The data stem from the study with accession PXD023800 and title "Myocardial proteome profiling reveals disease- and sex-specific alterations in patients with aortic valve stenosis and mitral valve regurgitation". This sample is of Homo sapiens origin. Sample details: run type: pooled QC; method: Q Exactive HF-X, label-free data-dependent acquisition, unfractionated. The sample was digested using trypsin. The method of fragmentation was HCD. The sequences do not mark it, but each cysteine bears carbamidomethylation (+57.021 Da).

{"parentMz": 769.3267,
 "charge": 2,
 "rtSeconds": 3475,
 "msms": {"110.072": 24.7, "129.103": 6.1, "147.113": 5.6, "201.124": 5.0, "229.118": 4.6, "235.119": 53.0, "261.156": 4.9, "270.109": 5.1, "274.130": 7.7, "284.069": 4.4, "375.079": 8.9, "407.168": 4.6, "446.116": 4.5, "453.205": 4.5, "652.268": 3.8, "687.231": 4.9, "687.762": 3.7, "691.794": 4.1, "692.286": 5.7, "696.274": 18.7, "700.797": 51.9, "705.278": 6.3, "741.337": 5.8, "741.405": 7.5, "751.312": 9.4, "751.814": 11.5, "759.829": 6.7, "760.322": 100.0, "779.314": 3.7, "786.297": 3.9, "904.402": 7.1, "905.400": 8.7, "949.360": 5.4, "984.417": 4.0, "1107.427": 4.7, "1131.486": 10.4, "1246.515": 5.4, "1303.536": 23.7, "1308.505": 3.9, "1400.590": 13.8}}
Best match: none found
Observed mass: 1536.639 Da